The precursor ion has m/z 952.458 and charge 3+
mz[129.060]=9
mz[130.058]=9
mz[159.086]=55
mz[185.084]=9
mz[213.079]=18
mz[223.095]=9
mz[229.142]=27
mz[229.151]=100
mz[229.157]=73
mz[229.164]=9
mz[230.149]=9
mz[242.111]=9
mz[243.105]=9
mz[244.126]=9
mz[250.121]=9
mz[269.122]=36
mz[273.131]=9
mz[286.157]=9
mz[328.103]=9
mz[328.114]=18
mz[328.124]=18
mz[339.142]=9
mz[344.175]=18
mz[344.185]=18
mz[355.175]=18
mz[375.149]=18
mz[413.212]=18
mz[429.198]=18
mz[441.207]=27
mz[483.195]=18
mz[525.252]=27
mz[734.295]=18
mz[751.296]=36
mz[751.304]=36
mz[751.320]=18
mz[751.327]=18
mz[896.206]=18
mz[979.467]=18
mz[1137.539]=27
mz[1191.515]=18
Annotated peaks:
| m/z | ion |
|---|---|
| 229.157 | y2 |
| 525.252 | b5-NH3 |
| 1137.539 | b12 |
| 344.185 | y3 |
| 429.198 | b4 |
| 483.195 | int. YGFD |
| 979.467 | y9 |
| 243.105 | b3 |
Suggested sequence: AGNWLPGSDAPAWLPDDLPGNYGFDPL (0.60)
Precursor neutral mass: 2854.352 Da

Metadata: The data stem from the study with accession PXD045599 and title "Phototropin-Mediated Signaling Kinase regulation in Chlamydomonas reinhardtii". The sample was taken from Chlamydomonas reinhardtii. The digestion used trypsin. Measured on TripleTOF 5600.